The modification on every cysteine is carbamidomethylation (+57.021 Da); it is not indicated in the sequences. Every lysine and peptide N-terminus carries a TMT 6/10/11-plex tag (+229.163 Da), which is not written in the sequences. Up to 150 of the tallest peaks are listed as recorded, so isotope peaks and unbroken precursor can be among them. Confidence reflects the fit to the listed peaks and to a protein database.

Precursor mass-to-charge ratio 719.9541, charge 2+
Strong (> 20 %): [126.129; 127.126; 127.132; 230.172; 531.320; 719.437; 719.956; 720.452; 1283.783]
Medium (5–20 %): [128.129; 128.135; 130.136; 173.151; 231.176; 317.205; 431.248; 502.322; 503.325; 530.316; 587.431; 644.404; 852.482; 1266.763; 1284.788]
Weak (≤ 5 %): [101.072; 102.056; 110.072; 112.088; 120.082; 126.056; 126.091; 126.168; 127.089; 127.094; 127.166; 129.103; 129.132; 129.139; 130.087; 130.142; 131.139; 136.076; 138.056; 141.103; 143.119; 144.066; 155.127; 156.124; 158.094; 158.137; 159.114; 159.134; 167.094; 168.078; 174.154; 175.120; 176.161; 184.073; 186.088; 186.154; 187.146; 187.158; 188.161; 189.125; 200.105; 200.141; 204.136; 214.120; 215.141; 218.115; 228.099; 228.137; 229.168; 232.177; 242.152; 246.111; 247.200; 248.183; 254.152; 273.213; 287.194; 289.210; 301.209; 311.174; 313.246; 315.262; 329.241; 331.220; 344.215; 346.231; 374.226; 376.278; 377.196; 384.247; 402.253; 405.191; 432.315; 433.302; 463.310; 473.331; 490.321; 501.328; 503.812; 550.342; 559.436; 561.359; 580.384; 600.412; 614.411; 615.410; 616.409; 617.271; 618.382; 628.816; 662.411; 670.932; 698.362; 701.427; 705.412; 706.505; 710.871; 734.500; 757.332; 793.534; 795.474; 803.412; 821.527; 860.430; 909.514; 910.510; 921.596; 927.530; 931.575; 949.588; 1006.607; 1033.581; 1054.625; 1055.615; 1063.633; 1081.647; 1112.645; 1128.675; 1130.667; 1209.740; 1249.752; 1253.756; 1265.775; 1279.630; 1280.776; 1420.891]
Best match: KFSQGGK
P(correct): 0.90
PTMs: only the fixed ones
Elemental formula: C57[13C]12H114N13[15N]3O16
Calculated monoisotopic mass: 1437.8912 Da
Measured neutral mass: 1437.894 Da
Residues whose order the peaks leave open: none
What each peak is:
101.072: immonium Q
120.082: immonium F
126.129: reporter
127.126: reporter
127.132: reporter
128.129: reporter
128.135: reporter
129.132: reporter
129.139: reporter
130.136: reporter
130.142: reporter
131.139: reporter
230.172: cleaved tag
231.176: cleaved tag 13C
232.177: cleaved tag 13C2
376.278: y1
433.302: y2
490.321: y3
503.812: b5^2
559.436: a1
587.431: b1
618.382: y4
705.412: y5
706.505: a2
719.956: parent^2
720.452: parent^2 13C
734.500: b2
793.534: a3
821.527: b3
852.482: y6
921.596: a4
931.575: b4-H2O
949.588: b4
1006.607: b5
1063.633: b6

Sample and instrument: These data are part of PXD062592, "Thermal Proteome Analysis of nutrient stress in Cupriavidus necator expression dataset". The material is from Cupriavidus necator H16. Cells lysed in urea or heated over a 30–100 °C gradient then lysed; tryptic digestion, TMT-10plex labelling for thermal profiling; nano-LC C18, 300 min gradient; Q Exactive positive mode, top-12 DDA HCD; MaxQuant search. Conditions of this sample: strain: H16; material: cells. Proteins were proteolysed with trypsin. Mass spectrometer used: Q Exactive. Processing: isotope clusters collapsed and converted to charge 1; other peaks left as measured.